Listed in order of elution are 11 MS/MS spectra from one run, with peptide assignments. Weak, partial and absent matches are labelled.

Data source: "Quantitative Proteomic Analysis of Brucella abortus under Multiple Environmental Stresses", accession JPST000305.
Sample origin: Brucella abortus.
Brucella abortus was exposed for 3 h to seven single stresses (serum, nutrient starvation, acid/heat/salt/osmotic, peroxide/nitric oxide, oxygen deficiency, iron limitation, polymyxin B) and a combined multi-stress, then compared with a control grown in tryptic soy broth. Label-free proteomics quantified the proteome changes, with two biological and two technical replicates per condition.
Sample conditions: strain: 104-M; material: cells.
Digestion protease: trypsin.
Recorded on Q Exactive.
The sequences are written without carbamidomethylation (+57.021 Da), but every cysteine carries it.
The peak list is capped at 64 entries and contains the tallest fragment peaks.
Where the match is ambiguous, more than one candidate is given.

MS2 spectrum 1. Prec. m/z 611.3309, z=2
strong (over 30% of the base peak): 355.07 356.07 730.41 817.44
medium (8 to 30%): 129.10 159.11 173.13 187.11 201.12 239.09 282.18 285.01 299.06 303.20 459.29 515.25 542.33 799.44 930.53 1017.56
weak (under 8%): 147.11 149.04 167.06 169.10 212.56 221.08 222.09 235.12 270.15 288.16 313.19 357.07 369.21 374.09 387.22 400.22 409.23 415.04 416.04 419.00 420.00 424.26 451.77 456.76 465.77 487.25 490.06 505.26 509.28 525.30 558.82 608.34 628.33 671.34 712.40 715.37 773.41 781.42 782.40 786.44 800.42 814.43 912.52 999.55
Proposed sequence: no reliable match

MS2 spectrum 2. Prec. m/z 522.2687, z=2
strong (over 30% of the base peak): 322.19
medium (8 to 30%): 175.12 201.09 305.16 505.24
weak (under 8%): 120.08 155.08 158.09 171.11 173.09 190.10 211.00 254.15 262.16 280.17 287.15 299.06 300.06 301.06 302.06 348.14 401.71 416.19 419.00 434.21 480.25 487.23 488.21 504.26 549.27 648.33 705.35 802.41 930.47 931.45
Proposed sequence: none found

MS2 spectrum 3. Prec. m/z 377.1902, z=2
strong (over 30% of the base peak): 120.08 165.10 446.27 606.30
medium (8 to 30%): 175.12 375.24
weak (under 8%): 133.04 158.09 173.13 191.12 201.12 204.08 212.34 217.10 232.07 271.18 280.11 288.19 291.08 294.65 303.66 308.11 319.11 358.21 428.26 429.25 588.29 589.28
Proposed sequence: unidentified

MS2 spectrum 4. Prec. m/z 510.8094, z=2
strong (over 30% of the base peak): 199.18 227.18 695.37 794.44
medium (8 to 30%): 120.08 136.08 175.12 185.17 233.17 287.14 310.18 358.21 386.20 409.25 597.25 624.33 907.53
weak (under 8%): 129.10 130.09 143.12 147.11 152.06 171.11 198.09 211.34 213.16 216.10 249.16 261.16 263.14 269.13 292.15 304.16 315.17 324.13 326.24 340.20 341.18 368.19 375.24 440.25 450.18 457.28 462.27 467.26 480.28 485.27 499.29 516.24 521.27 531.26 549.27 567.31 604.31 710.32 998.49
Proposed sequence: no confident match

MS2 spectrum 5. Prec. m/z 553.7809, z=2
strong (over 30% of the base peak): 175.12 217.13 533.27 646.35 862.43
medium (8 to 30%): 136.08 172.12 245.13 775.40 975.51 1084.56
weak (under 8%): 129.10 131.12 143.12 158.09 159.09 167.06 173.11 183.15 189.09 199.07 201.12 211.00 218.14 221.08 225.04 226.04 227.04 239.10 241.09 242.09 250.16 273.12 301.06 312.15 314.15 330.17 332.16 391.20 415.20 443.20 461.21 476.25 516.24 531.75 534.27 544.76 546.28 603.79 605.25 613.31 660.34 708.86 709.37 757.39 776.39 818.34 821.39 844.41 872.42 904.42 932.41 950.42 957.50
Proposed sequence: unassigned

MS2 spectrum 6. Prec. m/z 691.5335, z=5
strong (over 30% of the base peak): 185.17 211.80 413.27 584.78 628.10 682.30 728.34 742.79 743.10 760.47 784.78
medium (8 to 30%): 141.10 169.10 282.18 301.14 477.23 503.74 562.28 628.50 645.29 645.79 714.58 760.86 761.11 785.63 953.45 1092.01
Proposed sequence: no peptide assigned

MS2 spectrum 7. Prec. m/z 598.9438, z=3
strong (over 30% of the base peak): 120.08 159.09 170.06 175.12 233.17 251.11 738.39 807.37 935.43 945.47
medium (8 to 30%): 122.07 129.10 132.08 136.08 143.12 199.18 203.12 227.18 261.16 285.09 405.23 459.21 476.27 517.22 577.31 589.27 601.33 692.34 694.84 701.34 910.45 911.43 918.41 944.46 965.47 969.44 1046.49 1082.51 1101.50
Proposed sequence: not identified

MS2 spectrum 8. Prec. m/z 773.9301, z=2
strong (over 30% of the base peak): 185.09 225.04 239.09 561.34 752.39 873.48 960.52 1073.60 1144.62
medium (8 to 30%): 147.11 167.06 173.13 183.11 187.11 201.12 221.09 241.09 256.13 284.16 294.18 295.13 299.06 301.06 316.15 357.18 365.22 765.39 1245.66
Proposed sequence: unidentified

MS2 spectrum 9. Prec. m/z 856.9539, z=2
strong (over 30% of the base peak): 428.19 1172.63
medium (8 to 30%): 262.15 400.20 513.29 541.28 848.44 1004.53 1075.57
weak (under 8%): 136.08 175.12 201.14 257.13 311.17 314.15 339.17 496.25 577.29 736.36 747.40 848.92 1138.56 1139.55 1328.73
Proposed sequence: no confident match

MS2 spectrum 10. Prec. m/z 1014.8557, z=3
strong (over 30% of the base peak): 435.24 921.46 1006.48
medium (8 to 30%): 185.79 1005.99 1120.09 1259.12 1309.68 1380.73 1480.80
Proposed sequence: VINSLGGYPTFNYHVAGYGGQLVTVPYR
Match confidence: low, 60%
Competing matches: none found
Ions assigned: y3 (435.24); b19^2 (1005.99); y20^2 (1120.09); y12 (1309.68); y13 (1380.73)

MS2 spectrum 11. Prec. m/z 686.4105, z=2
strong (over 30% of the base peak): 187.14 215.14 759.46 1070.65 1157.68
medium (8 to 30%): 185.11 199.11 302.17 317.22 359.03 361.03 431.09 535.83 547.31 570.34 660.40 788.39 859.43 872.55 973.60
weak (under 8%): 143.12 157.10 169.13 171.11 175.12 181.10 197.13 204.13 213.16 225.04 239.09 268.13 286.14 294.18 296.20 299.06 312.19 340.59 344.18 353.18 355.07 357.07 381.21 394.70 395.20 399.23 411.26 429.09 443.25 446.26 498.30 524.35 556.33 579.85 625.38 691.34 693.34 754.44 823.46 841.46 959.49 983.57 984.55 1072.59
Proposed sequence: not identified